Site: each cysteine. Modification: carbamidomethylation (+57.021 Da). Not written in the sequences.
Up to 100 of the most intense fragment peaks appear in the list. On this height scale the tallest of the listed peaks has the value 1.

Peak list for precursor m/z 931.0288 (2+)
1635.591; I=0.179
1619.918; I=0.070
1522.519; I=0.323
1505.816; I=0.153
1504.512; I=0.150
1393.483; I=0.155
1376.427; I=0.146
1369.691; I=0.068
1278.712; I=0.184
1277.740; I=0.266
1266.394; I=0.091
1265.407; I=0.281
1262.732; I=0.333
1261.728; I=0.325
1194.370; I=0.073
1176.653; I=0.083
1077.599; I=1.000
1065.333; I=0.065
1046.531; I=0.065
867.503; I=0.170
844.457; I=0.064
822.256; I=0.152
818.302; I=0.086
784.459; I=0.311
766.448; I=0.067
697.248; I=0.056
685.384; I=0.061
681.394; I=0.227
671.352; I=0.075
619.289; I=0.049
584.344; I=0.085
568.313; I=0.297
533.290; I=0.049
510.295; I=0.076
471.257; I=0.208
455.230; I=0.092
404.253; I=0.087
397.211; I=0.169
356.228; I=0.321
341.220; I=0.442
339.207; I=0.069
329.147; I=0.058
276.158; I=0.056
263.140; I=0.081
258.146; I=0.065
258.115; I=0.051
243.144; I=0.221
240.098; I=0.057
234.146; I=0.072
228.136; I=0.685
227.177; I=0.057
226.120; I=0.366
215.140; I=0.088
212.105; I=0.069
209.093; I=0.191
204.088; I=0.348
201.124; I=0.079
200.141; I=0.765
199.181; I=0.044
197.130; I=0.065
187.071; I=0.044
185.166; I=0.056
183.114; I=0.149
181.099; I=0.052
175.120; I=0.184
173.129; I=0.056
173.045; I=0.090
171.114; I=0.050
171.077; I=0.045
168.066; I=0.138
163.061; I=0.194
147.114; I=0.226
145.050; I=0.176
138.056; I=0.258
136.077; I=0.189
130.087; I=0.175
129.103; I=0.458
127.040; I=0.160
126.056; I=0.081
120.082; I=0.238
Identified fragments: y1 +K at 147.114, y2 +S at 234.146, y3 +Y at 397.211, y4 +I at 510.295, y10 at 1077.599, y11 +V at 1176.653, y14 +DIT at 1505.816, b2 +NK at 243.144, b3 +I at 356.228, b4 +D at 471.257, b5 +I at 584.344, b6 +T at 685.384, b7 +V at 784.459, y1-H2O at 129.103, y1-NH3 at 130.087, b2-NH3 at 226.120, b3-NH3 at 339.207, b7-H2O at 766.448, PTGAQ internal at 455.230, PTGAQI internal at 568.313, imm Y at 136.077
Peptide: NKIDITVPTGAQIIYSK
Confidence: 99%
Modified residues: none
Formula: C84H141N21O26
Monoisotopic mass: 1860.0357 Da
Share of listed intensity explained: 34%
Backbone bonds with an ion: 10 of 16
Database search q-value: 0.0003
Protein match: 20 kDa chaperonin, chloroplastic (CPN20, O65282)
Precursor neutral mass: 1860.043 Da

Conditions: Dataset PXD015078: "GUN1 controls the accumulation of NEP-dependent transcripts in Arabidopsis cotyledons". Biological source: Arabidopsis thaliana. Sample conditions: strain: Col-0; genotype: wild type; material: seedlings (cotyledons); treatment: none (no lincomycin); time: 6 days after sowing; extract: soluble protein fraction. Digestion protease: trypsin. MS instrument: Q Exactive.